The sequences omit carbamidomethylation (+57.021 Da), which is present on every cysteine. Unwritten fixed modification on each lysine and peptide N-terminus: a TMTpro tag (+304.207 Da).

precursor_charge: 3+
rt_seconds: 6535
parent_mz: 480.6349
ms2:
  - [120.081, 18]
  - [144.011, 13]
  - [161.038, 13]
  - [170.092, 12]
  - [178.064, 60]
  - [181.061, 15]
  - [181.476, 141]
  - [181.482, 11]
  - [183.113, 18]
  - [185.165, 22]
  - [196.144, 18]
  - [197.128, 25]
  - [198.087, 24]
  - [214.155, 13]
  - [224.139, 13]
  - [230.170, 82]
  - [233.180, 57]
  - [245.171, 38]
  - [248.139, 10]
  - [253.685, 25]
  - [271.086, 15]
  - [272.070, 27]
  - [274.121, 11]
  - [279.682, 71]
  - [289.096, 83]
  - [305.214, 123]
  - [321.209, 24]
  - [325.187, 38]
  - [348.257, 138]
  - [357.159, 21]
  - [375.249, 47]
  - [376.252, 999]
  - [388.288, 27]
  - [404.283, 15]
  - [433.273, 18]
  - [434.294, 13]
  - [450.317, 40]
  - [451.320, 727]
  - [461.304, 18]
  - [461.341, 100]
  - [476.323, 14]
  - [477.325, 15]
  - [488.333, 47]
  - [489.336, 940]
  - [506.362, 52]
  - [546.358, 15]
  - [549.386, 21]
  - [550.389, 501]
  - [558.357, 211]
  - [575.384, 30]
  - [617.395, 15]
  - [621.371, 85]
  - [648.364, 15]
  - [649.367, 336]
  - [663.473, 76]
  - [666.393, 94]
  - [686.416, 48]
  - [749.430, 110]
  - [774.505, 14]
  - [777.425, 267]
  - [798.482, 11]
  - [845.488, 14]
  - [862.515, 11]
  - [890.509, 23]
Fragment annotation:
| m/z | ion |
|---|---|
| 451.320 | y1 +K |
| 550.389 | y2 +V |
| 663.473 | y3 +L |
| 376.252 | b1 +A |
| 489.336 | b2 +I |
| 649.367 | b3 +C |
| 777.425 | b4 +Q |
| 890.509 | b5 +L |
| 434.294 | y1-NH3 |
| 774.505 | y4-NH3 |
| 348.257 | a1 |
| 461.341 | a2 |
| 621.371 | a3 |
| 749.430 | a4 |
| 862.515 | a5 |
| 274.121 | internal IC |
| 289.096 | internal CQ |
| 305.214 | cleaved tag |
Ranked matches: {"AICQLVK": "near certain"}
Modified residues: only the fixed ones
Formula: C52[13C]14H116N12[15N]4O16S
Calculated mass: 1438.8827 Da
Precursor mass error: +0.1 ppm
Bonds covered: 6 of 6
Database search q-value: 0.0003
Protein: WD repeat-containing protein 37 (Wdr37, Q8CBE3)
Location: 144-150
Precursor neutral mass: 1438.883 Da
Order not shown by the fragments: none

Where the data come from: Species listed for the study: Homo sapiens and Mus musculus. Urea lysis, reduction and alkylation, methanol-chloroform precipitation, Lys-C/trypsin digestion, TMTpro 16-plex labelling, high-pH reverse-phase fractionation into 20 pooled fractions, LC-MS/MS on an Orbitrap Eclipse. Sample conditions: run type: fraction series; material: hippocampus; tmt channels: wild type and Crbn knockout mice (4 each); fraction: 4. For digestion, trypsin was used. Mass spectrometer: Orbitrap Eclipse. Fragmentation method: HCD.